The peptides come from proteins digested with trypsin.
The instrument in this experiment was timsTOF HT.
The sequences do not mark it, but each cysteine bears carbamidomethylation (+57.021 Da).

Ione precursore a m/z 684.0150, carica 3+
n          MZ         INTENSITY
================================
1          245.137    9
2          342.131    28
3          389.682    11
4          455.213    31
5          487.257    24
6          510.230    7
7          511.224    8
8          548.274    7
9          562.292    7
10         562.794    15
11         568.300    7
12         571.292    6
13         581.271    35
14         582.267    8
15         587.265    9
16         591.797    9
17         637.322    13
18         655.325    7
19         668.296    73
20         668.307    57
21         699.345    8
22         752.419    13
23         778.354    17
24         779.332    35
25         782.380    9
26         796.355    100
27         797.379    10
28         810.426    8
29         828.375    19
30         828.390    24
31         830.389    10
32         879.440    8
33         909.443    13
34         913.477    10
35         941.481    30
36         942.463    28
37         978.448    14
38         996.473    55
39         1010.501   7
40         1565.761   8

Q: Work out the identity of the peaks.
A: 510.23 y4+ | 581.27 y5+ +A | 668.30 y6+ +S | 796.36 y7+ +Q | 909.44 y8+ +I | 996.47 y9+ +S | 782.38 y14++ | 487.26 b4+ | 699.35 b6+ +PD | 828.38 b7+ +E | 941.48 b8+ +L | 778.35 y7-H2O+ | 779.33 y7-NH3+ | 389.68 y7-H2O++ | 978.45 y9-H2O+ | 342.13 int EPD | 455.21 int LEPD | 568.30 int PDELI | 655.33 int PDELIS

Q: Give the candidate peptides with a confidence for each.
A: MLLEPDELISIQSAYDGR [firm]

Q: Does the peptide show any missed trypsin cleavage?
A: Zero missed sites.

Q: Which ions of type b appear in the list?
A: b4, b6, b7 and b8.